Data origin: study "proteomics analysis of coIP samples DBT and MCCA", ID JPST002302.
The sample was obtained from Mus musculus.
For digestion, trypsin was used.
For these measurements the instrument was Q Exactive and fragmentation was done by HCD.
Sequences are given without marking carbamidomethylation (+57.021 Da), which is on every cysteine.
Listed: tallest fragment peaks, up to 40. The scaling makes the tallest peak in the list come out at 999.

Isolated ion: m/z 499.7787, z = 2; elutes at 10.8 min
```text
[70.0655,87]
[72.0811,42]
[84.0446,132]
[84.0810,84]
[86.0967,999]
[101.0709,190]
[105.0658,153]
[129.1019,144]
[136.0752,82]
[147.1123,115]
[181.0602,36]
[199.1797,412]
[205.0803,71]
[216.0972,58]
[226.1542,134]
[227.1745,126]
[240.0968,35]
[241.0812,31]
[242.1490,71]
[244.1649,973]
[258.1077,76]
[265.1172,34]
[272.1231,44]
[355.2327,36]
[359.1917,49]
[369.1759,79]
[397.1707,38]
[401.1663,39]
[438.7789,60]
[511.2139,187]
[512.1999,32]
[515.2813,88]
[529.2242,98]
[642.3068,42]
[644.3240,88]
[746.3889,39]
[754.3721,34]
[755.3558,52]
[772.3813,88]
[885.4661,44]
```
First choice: ILQEGVDPK (very strong)
Elemental formula: C44H75N11O15; Theoretical neutral mass: 997.5444 Da; Error: -1.6 ppm; Matched intensity: 82%; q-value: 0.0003; Precursor neutral mass: 997.543 Da; Order taken from the database: G5-V6
Ion assignments: [(147.1123, "y1"), (244.1649, "y2"), (359.1917, "y3"), (515.2813, "y5"), (644.3240, "y6"), (772.3813, "y7"), (885.4661, "y8"), (227.1745, "b2"), (355.2327, "b3"), (129.1019, "y1-H2O"), (226.1542, "y2-H2O"), (754.3721, "y7-H2O"), (755.3558, "y7-NH3"), (199.1797, "a2"), (240.0968, "int QE-H2O"), (242.1490, "int LQ"), (258.1077, "int QE"), (272.1231, "int GVD"), (369.1759, "int GVDP"), (401.1663, "int EGVD"), (70.0655, "imm(P)"), (72.0811, "imm(V)"), (84.0446, "imm(E-H2O)"), (84.0810, "imm(K-NH3)"), (86.0967, "imm(L/I)"), (101.0709, "imm(Q)")]